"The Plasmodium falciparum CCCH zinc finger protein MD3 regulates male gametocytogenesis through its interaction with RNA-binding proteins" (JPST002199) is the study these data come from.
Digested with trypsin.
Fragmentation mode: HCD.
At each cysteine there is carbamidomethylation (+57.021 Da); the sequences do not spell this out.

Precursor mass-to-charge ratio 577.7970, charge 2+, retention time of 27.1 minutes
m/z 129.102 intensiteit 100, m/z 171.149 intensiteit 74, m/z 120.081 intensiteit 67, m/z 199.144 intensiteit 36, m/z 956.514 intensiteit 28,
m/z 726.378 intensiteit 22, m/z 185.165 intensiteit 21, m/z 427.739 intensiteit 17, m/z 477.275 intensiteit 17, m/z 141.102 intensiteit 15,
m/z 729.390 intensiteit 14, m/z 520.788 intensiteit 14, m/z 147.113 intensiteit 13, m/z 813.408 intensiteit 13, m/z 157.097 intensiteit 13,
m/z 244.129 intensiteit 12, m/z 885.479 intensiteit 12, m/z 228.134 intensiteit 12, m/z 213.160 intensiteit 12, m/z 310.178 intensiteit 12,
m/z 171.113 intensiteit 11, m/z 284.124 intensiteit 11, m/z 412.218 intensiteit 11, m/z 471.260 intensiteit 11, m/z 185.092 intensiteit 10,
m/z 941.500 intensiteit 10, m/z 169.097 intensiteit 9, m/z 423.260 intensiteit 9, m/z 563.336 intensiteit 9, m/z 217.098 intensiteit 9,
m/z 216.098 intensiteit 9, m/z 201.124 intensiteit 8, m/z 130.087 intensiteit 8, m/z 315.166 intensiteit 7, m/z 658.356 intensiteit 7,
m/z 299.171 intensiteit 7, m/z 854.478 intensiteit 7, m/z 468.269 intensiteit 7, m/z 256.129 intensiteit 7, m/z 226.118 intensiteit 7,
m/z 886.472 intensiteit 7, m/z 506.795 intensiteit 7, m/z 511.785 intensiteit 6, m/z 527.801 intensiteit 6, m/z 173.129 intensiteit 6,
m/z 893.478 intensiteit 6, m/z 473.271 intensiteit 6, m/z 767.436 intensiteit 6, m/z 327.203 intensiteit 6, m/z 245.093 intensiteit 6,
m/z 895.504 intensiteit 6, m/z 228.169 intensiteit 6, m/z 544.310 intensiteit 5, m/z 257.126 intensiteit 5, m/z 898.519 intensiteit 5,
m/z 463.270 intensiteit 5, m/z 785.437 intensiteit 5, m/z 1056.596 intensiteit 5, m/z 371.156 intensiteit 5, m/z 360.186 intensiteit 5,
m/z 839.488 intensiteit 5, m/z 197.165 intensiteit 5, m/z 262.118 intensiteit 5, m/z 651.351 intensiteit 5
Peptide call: FNENNILYK (98%)
Formula: C53H79N13O16
Theoretical neutral mass: 1153.5768 Da
Cleavages seen: 4 of 8
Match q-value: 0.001
Observed mass: 1153.579 Da
Ions assigned: 147.11: y1 | 310.18: y2 | 423.26: y3 | 893.48: y7 | 262.12: b2 | 129.10: y1-H2O | 130.09: y1-NH3 | 245.09: b2-NH3 | 120.08: Imm-F